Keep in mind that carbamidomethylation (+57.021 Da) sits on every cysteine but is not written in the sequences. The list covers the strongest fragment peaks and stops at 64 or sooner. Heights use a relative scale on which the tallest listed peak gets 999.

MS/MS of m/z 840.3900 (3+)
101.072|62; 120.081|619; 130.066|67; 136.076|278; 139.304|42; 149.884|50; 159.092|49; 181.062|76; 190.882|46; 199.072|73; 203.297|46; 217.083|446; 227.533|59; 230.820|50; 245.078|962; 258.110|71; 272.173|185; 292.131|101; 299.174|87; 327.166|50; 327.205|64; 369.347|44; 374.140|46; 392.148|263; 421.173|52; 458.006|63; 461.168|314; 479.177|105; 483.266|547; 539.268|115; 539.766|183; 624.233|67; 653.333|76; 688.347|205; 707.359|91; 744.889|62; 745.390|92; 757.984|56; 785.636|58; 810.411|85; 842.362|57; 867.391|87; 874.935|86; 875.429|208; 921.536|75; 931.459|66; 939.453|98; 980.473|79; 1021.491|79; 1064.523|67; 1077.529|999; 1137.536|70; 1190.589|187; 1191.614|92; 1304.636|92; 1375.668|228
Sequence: DEFSYQEMIANLPLCSHPNPR with an M+1 precursor, leaning; else DEFSYQ[Deamidated]EMIANLPLCSHPNPR, doubtful
From protein: Spermidine synthase (SRM, P19623); Species: Homo sapiens
Fragment matches (top candidate): 272.173 (y2) | 483.266 (y4) | 707.359 (y6) | 867.391 (y7) | 980.473 (y8) | 1077.529 (y9) | 539.268 (y9^2) | 1304.636 (y11) | 1375.668 (y12) | 688.347 (y12^2) | 744.889 (y13^2) | 810.411 (y14^2) | 874.935 (y15^2) | 1137.536 (y19^2) | 245.078 (b2) | 392.148 (b3) | 479.177 (b4) | 374.140 (b3-H2O) | 461.168 (b4-H2O) | 624.233 (b5-H2O) | 217.083 (a2) | 258.110 (QE internal) | 292.131 (YQ internal) | 299.174 (IAN internal) | 421.173 (YQE internal) | 101.072 (Q immonium) | 120.081 (F immonium) | 136.076 (Y immonium) | 539.766 (y9^2 M+1) | 745.390 (y13^2 M+1) | 875.429 (y15^2 M+1)

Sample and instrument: Species of origin: Homo sapiens. Sample details: material: cell line. Digest: trypsin. The data were collected using HCD fragmentation.